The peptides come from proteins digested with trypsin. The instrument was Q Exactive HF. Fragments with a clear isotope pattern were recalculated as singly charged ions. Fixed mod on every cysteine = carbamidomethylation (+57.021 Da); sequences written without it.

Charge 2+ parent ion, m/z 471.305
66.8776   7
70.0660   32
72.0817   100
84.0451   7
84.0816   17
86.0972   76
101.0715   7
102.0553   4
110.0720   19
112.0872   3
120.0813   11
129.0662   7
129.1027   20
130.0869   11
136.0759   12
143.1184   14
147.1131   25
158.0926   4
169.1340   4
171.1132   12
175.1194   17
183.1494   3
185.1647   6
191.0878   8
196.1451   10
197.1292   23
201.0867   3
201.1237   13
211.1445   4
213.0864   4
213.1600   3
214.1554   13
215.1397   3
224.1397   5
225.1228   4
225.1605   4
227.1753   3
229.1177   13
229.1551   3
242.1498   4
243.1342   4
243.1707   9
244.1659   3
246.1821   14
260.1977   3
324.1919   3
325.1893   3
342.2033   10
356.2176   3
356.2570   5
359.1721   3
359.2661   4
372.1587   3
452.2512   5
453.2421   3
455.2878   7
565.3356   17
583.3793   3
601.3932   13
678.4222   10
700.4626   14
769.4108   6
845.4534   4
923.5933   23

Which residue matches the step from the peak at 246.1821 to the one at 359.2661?
The spacing comes out at 113.0840. That corresponds to leucine or isoleucine (L/I), residue mass 113.0841.

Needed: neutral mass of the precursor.
A neutral mass of 940.595 Da follows from (m/z − 1.00728) × 2.

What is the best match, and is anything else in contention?
QIVELLVK
Chance of being right: 99%

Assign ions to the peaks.
72.0817	imm. V
84.0451	imm. E-H2O
84.0816	imm. K-NH3
86.0972	imm. L/I
101.0715	a1
102.0553	imm. E
129.1027	y1-H2O
130.0869	y1-NH3
147.1131	y1
185.1647	int IV-CO
201.1237	int VE-CO
213.1600	int IV
214.1554	a2
215.1397	int EL-CO
224.1397	b2-H2O
225.1228	b2-NH3
227.1753	int LL
229.1177	int VE
229.1551	y2-NH3
242.1498	b2
243.1342	int EL
246.1821	y2
324.1919	b3-NH3
342.2033	int IVE
356.2176	int ELL
359.2661	y3
452.2512	b4-H2O
455.2878	int IVEL
565.3356	b5-H2O
583.3793	y5-H2O
601.3932	y5
678.4222	b6-H2O
700.4626	y6

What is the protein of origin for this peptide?
Leucine-responsive regulatory protein (lrp1, A0ABY3YSM9), residues 7 to 14.

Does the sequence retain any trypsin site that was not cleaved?
Missed sites: 0.